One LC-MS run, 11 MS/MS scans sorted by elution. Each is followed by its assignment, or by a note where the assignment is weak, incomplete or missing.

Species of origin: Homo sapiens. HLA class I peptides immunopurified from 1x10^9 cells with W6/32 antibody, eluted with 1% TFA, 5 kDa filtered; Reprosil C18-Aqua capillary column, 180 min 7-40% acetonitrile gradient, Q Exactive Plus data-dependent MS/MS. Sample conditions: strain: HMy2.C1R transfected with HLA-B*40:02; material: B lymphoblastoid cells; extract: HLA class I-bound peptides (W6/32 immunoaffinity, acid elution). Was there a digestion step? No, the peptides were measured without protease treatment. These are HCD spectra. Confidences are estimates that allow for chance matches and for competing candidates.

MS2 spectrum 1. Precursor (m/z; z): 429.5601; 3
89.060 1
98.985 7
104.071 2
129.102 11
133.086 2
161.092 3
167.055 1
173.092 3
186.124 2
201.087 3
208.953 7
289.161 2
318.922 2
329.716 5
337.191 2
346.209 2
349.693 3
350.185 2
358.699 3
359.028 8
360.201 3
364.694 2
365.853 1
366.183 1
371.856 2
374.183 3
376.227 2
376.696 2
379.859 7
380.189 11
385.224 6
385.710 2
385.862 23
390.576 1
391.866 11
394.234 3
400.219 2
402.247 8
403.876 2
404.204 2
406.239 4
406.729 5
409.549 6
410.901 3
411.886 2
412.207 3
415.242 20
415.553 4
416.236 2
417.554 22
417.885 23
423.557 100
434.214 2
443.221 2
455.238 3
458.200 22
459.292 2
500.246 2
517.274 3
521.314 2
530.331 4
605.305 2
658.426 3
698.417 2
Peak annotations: 402.247 = y3 | 517.274 = y4 | 337.191 = y5²⁺ | 415.242 = y6²⁺ | 458.200 = b4 | 385.710 = b6²⁺ | 443.221 = b7²⁺ | 500.246 = b8²⁺ | 385.224 = y3-NH3 | 406.239 = y6-H2O²⁺ | 406.729 = y6-NH3²⁺ | 376.696 = b6-H2O²⁺ | 434.214 = b7-H2O²⁺ | 423.557 = precursor-H2O³⁺
Peptide call: REGDRRDNRL [99%]
Theoretical neutral mass: 1285.6599 Da; Matched intensity: 44%; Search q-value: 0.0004

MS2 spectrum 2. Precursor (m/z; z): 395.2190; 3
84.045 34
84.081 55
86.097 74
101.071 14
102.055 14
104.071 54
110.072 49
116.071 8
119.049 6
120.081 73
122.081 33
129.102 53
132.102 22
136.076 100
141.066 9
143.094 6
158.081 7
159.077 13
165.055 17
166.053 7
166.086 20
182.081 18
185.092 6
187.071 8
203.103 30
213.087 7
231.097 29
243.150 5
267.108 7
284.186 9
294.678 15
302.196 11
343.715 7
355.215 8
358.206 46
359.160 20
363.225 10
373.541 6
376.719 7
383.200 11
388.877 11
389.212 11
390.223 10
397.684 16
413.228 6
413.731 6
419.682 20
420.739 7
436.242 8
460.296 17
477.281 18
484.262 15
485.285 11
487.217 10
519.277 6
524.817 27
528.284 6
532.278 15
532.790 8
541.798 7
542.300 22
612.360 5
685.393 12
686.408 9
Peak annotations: 413.228 = y3 | 484.262 = y4 | 612.360 = y5 | 363.225 = y6²⁺ | 420.739 = y7²⁺ | 477.281 = y8²⁺ | 541.798 = y9²⁺ | 231.097 = b2 | 532.790 = b9²⁺ | 102.055 = y1-H2O | 213.087 = b2-H2O | 203.103 = a2 | 389.212 = precursor-H2O³⁺ | 84.045 = E-H2O immonium | 84.081 = K-NH3 immonium | 86.097 = L/I immonium | 110.072 = H immonium
Peptide call: TEIDLKAHRT [99%]
Theoretical neutral mass: 1182.6357 Da; Matched intensity: 31%; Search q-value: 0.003

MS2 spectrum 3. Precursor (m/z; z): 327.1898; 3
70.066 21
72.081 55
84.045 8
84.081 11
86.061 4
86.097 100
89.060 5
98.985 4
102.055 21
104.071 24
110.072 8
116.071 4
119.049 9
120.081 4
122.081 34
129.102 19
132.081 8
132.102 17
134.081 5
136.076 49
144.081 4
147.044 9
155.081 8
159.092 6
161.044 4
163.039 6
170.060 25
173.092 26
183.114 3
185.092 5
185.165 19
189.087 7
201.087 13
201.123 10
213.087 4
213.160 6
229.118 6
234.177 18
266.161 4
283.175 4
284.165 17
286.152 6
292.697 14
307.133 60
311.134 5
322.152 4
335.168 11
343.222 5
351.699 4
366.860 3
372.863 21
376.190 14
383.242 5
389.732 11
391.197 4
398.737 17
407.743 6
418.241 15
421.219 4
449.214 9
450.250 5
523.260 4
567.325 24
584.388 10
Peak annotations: 383.242 = y3 | 567.325 = y5 | 284.165 = y5²⁺ | 201.087 = b2 | 173.092 = a2 | 322.152 = internal PSH | 70.066 = P immonium | 72.081 = V immonium | 84.045 = E-H2O immonium | 84.081 = K-NH3 immonium | 86.097 = L/I immonium | 102.055 = E immonium | 110.072 = H immonium
Peptide call: AEVLPSHKV [65%]

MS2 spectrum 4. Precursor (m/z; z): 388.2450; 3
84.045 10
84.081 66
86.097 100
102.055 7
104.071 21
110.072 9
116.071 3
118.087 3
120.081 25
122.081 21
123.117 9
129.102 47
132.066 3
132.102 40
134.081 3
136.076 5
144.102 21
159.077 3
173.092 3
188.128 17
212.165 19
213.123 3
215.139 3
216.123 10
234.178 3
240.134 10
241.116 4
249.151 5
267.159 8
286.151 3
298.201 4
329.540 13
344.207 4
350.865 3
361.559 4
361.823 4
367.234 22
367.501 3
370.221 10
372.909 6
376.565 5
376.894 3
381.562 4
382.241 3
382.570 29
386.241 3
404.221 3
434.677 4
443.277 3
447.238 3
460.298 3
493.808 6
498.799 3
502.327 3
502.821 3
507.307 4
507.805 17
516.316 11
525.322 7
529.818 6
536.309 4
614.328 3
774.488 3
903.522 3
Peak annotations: 132.102 = y1 | 536.309 = y4 | 386.241 = b3 | 516.316 = b8²⁺ | 240.134 = b2-H2O | 241.116 = b2-NH3 | 507.307 = b8-H2O²⁺ | 507.805 = b8-NH3²⁺ | 382.241 = precursor-H2O³⁺ | 382.570 = precursor-NH3³⁺ | 84.045 = E-H2O immonium | 84.081 = K-NH3 immonium | 86.097 = L/I immonium | 102.055 = E immonium | 120.081 = F immonium
Peptide call: KEKKIKEFL [90%]
Theoretical neutral mass: 1161.7121 Da; Matched intensity: 48%; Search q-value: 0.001

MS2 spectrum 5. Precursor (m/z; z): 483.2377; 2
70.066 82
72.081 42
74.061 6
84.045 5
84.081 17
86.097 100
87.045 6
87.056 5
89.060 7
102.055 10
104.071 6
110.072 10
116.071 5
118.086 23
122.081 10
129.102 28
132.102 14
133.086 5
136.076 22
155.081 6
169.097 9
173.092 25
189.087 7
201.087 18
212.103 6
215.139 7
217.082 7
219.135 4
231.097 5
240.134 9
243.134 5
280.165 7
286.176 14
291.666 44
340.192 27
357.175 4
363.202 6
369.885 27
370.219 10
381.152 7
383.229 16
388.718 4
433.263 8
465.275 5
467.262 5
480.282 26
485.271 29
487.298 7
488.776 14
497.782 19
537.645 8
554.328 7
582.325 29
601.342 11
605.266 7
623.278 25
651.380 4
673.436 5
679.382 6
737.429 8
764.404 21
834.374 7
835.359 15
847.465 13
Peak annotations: 132.102 = y1 | 243.134 = b2 | 623.278 = b6 | 834.374 = b8 | 835.359 = y8-NH3 | 605.266 = b6-H2O | 215.139 = a2 | 381.152 = internal HGAD | 70.066 = P immonium | 84.045 = E-H2O immonium | 86.097 = L/I immonium | 87.056 = N immonium | 102.055 = E immonium | 110.072 = H immonium
Peptide call: LEHGADPNL [85%]
Theoretical neutral mass: 964.4614 Da; Matched intensity: 31%; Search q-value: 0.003

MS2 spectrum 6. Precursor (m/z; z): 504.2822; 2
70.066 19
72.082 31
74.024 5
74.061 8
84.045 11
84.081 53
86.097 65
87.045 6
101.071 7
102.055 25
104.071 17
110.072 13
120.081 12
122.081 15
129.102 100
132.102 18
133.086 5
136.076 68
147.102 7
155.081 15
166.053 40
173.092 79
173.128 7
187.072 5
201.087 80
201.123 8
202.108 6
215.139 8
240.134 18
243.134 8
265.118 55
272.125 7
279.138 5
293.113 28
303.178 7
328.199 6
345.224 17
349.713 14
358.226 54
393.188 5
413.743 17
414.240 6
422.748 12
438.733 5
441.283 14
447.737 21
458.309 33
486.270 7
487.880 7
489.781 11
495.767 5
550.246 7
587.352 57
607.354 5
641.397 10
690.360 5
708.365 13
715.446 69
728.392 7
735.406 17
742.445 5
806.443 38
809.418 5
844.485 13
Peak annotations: 132.102 = y1 | 345.224 = y3 | 458.309 = y4 | 587.352 = y5 | 715.446 = y6 | 358.226 = y6²⁺ | 844.485 = y7 | 422.748 = y7²⁺ | 293.113 = b2 | 550.246 = b4 | 438.733 = b7²⁺ | 328.199 = y3-NH3 | 441.283 = y4-NH3 | 349.713 = y6-NH3²⁺ | 413.743 = y7-H2O²⁺ | 265.118 = a2 | 495.767 = precursor-NH3²⁺ | 215.139 = internal EL-CO | 243.134 = internal EL | 84.045 = E-H2O immonium | 84.081 = K-NH3 immonium | 86.097 = L/I immonium | 102.055 = E immonium | 136.076 = Y immonium
Peptide call: YEKELGRL [99%]
Theoretical neutral mass: 1006.5447 Da; Matched intensity: 49%; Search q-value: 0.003
Looks chimeric with: AEAGAKISIM(ox) [z=2] - 166.053 = y1 | 201.087 = b2 | 272.125 = b3 | 279.138 = y2 | 728.392 = b8 | 735.406 = y7 | 806.443 = y8

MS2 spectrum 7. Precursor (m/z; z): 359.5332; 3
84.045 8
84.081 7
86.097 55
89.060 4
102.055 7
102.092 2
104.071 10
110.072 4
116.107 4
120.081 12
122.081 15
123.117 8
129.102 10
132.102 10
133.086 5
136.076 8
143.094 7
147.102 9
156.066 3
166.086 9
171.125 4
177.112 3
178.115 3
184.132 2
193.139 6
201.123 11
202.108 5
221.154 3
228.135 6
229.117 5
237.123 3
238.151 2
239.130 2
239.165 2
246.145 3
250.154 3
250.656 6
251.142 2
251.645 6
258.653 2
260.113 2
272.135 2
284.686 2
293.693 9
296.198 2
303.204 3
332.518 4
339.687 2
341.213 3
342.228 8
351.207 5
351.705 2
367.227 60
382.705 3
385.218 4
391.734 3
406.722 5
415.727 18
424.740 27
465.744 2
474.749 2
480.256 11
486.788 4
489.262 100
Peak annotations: 166.086 = y1 | 237.123 = y2 | 367.227 = y6²⁺ | 424.740 = y7²⁺ | 489.262 = y8²⁺ | 229.117 = b2 | 480.256 = y8-H2O²⁺ | 201.123 = a2 | 84.045 = E-H2O immonium | 86.097 = L/I immonium | 102.055 = E immonium | 120.081 = F immonium
Peptide call: VEDARRIAF [98%]
Theoretical neutral mass: 1075.5774 Da; Matched intensity: 55%; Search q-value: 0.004

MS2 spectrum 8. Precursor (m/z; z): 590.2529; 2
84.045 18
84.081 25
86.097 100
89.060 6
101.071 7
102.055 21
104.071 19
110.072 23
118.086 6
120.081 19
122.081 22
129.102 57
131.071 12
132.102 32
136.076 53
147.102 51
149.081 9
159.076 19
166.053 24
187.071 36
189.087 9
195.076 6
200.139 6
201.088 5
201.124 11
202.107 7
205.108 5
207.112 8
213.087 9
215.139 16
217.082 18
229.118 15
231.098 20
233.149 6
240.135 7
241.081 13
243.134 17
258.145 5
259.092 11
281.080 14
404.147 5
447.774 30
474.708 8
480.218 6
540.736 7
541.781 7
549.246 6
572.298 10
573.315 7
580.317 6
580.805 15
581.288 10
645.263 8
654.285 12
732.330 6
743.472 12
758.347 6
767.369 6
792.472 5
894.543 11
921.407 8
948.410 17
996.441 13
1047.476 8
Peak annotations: 166.053 = y1 | 281.080 = y2 | 645.263 = y5 | 758.347 = y6 | 921.407 = y7 | 259.092 = b2 | 217.082 = y2-CH4SO | 241.081 = b2-H2O | 404.147 = b3-H2O | 654.285 = b5-H2O | 767.369 = b6-H2O | 996.441 = b8-H2O | 102.055 = a1 | 231.098 = a2 | 480.218 = internal HLND | 84.045 = E-H2O immonium | 86.097 = L/I immonium | 110.072 = H immonium | 136.076 = Y immonium
Peptide call: EEYLHLNDM(ox) [99%]
Theoretical neutral mass: 1178.4914 Da; Matched intensity: 38%; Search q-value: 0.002

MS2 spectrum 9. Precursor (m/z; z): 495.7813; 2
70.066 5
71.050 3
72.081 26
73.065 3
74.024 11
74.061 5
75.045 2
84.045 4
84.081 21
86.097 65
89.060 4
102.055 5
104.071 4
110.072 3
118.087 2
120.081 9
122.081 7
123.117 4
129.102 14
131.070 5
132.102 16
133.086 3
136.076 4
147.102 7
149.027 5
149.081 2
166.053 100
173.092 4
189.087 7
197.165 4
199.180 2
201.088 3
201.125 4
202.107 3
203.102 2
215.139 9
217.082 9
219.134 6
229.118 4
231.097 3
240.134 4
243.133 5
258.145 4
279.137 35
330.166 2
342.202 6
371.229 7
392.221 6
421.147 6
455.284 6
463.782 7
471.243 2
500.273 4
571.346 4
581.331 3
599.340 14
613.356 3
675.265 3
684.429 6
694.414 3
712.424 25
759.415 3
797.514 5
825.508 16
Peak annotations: 166.053 = y1 | 279.137 = y2 | 392.221 = y3 | 258.145 = b2 | 371.229 = b3 | 500.273 = b4 | 599.340 = b5 | 712.424 = b6 | 825.508 = b7 | 215.139 = y2-CH4SO | 240.134 = b2-H2O | 581.331 = b5-H2O | 694.414 = b6-H2O | 571.346 = a5 | 684.429 = a6 | 797.514 = a7 | 463.782 = precursor-CH4SO²⁺ | 201.125 = internal EV-CO | 229.118 = internal EV | 243.133 = internal EL | 342.202 = internal LEV | 455.284 = internal LEVL | 471.243 = internal ELEV | 72.081 = V immonium | 84.045 = E-H2O immonium | 84.081 = K-NH3 immonium | 86.097 = L/I immonium | 102.055 = E immonium
Peptide call: KELEVLLM(ox) [99%]
Theoretical neutral mass: 989.5467 Da; Matched intensity: 69%; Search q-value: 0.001

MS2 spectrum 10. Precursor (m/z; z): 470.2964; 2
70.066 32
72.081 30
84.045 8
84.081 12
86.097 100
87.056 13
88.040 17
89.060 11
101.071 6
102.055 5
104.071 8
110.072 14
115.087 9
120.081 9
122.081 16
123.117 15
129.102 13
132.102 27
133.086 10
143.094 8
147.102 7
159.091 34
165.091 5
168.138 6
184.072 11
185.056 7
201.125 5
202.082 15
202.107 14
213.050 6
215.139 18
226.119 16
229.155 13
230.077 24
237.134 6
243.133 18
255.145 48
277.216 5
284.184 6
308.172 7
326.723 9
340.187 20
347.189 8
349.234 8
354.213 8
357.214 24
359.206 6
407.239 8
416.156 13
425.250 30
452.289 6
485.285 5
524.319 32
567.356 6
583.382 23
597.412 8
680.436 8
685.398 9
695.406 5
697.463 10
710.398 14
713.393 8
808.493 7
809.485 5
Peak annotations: 132.102 = y1 | 357.214 = y3 | 697.463 = y6 | 349.234 = y6²⁺ | 243.133 = b2 | 583.382 = b5 | 680.436 = b6 | 808.493 = b7 | 340.187 = y3-NH3 | 809.485 = y7-NH3 | 452.289 = b4-H2O | 215.139 = a2 | 70.066 = P immonium | 72.081 = V immonium | 84.045 = E-H2O immonium | 84.081 = K-NH3 immonium | 86.097 = L/I immonium | 101.071 = Q immonium | 102.055 = E immonium
Peptide call: LEKVLPQL [85%]
Theoretical neutral mass: 938.5801 Da; Matched intensity: 40%; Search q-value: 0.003

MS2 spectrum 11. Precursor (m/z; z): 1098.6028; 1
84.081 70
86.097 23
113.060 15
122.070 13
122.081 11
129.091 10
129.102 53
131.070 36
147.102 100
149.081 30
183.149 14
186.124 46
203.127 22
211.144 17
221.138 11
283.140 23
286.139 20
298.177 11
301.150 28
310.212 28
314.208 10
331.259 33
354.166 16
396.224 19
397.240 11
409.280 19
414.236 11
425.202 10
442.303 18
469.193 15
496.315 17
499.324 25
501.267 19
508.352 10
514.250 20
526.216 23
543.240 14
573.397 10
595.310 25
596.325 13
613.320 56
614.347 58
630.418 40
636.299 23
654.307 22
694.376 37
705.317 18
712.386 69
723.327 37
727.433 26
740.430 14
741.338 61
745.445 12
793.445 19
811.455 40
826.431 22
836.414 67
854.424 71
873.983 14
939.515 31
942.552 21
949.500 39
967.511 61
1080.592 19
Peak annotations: 573.397 = y5 | 630.418 = y6 | 745.445 = y7 | 354.166 = b3 | 469.193 = b4 | 526.216 = b5 | 654.307 = b6 | 741.338 = b7 | 854.424 = b8 | 967.511 = b9 | 727.433 = y7-H2O | 636.299 = b6-H2O | 723.327 = b7-H2O | 836.414 = b8-H2O | 949.500 = b9-H2O | 826.431 = a8 | 939.515 = a9 | 1080.592 = precursor-H2O | 286.139 = internal IDG | 301.150 = internal DGK | 314.208 = internal SLL | 414.236 = internal IDGK | 442.303 = internal KSLL | 84.081 = K-NH3 immonium | 86.097 = L/I immonium
Peptide call: (pyro)-QEIDGKSLLL [99%]
Theoretical neutral mass: 1097.5968 Da; Matched intensity: 43%; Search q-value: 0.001